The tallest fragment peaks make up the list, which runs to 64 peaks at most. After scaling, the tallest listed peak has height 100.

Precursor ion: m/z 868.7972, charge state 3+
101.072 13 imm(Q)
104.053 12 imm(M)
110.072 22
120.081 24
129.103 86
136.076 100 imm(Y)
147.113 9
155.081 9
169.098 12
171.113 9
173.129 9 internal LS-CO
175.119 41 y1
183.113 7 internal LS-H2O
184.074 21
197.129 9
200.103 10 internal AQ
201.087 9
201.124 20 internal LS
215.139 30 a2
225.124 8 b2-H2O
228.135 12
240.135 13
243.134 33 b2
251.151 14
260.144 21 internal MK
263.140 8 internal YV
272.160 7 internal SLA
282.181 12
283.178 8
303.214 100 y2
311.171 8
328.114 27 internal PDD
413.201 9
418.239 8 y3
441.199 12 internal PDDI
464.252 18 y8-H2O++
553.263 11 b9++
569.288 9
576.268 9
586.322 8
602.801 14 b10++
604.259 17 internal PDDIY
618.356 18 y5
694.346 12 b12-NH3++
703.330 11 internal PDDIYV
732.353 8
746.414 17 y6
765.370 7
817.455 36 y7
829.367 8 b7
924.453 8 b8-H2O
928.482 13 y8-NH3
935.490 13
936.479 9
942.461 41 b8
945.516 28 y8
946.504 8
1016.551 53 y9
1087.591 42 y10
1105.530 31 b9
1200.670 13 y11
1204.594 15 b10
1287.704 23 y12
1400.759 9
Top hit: ELMKPDDIYVLSLAAQAQSLDKR - 99%
Modifications: none | Theoretical neutral mass: 2603.3629 Da | Precursor error: +2.6 ppm | Intensity explained: 71% | Backbone bonds with an ion: 16 of 22 | Source protein: Methylthioribulose-1-phosphate dehydratase (mde-1, Q7SF46) | Location: 67-89 | Taxon: Neurospora crassa | Residues whose order the peaks leave open: E1-L2, M3-D7, S19-L20

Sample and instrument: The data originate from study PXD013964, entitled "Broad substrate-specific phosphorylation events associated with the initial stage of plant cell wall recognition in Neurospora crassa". Organism(s): Neurospora crassa. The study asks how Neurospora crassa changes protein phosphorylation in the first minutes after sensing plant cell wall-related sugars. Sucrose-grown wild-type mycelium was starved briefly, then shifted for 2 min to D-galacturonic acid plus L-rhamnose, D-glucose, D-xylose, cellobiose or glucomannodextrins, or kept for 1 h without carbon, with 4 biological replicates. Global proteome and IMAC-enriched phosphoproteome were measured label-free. Conditions of this sample: strain: FGSC 2489; genotype: wild type; medium: Vogel's salts, pre-grown on 2% sucrose; treatment: D-galacturonic acid + L-rhamnose; dose: 1 mM each; time: 2 minute. Digestion enzyme: trypsin. Analysis was carried out on Q Exactive.